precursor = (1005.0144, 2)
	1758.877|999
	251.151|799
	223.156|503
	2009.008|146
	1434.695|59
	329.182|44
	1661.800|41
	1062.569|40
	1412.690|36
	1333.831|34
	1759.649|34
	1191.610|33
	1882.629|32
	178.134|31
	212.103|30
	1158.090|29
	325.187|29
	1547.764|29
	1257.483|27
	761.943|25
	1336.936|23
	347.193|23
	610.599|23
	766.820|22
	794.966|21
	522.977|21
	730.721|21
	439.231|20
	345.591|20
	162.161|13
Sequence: HLPNLNEEQRNGFIQSL (confidence 90%)
Mods: none
Precursor error: +0.8 ppm
Intensity explained: 85%
From protein: Immunoglobulin G-binding protein A (spa, P38507)
Taxon: Staphylococcus aureus
Observed mass: 2008.014 Da
Fragment assignments:
1758.88 → y15
251.15 → b2
223.16 → a2
2009.01 → parent
1434.70 → y12
329.18 → y3-18
1062.57 → y9
1191.61 → y10
212.10 → internal PN
325.19 → internal LPN
347.19 → y3
439.23 → internal PNLN

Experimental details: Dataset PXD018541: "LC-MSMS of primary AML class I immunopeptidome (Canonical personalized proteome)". The biological source of the sample is Homo sapiens. Sample details: material: leukemic blasts; clinical group: acute myeloid leukemia; extract: MHC class I peptides. The peptides were measured without protease digestion. The instrument in this experiment was Q Exactive HF.